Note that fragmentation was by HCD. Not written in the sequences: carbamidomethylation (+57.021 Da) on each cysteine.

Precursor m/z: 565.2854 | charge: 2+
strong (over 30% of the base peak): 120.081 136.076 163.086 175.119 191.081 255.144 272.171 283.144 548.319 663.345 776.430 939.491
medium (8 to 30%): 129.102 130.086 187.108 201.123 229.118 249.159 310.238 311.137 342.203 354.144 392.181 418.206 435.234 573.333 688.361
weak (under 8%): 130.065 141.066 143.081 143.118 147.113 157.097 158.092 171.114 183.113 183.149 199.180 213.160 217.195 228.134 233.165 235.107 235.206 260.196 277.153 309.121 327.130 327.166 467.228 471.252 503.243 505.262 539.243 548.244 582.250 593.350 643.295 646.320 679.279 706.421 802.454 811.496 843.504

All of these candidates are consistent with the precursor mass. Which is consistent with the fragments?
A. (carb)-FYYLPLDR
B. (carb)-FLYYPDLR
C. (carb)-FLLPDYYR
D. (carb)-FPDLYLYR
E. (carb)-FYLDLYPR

Answer: E ((carb)-FYLDLYPR). The number of matched b and y ions is 5 for A, 5 for B, 3 for C, 3 for D and 11 for E.

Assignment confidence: 99%
Assigned peaks: 120.081 imm F | 136.076 imm Y | 158.092 y1-NH3 | 163.086 a1 | 175.119 y1 | 191.081 b1 | 201.123 int(LD-CO) | 229.118 int(LD) | 249.159 int(YL-CO) | 255.144 y2-NH3 | 272.171 y2 | 277.153 int(YL) | 342.203 int(LDL) | 354.144 b2 | 392.181 int(YLD) | 418.206 y3-NH3 | 435.234 y3 | 467.228 b3 | 505.262 int(YLDL) | 548.319 y4 | 582.250 b4 | 646.320 y5-NH3 | 663.345 y5 | 776.430 y6 | 939.491 y7